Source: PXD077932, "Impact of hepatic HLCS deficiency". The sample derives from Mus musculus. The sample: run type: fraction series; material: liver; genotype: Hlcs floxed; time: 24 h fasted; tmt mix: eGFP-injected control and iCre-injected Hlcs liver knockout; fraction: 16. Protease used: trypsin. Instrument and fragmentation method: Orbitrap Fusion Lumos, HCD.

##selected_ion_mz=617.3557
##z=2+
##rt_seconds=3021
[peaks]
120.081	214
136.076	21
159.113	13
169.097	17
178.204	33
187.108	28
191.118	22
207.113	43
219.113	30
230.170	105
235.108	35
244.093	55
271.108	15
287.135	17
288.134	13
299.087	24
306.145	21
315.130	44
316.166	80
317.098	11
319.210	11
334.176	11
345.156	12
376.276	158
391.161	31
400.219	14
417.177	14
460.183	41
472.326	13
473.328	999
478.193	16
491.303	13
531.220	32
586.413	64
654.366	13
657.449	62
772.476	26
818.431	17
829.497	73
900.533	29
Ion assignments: 120.08 -> immonium F, 159.11 -> a2, 169.10 -> b2-H2O, 187.11 -> b2, 191.12 -> int(FA-CO), 207.11 -> int(SF-CO), 219.11 -> int(FA), 230.17 -> intact tag, 235.11 -> int(SF), 244.09 -> int(AGD), 288.13 -> int(SFA-H2O), 306.15 -> int(SFA), 315.13 -> int(AGDA), 316.17 -> b3-H2O, 334.18 -> b3, 376.28 -> y1, 391.16 -> int(FAGD), 473.33 -> y2, 586.41 -> y3, 657.45 -> y4, 772.48 -> y5, 829.50 -> y6, 900.53 -> y7
Likeliest peptide: VSFAGDAIPK[+229.1629], 99%
Modifications: a TMT 6/10/11-plex tag on K10
Chemical formula: C54[13C]4H93N12[15N]O16
Mass error: +0.1 ppm
Share of listed intensity explained: 87%
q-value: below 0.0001
Taxon: Mus musculus
Neutral mass: 1232.697 Da
Stretches of unproven order: V1-S2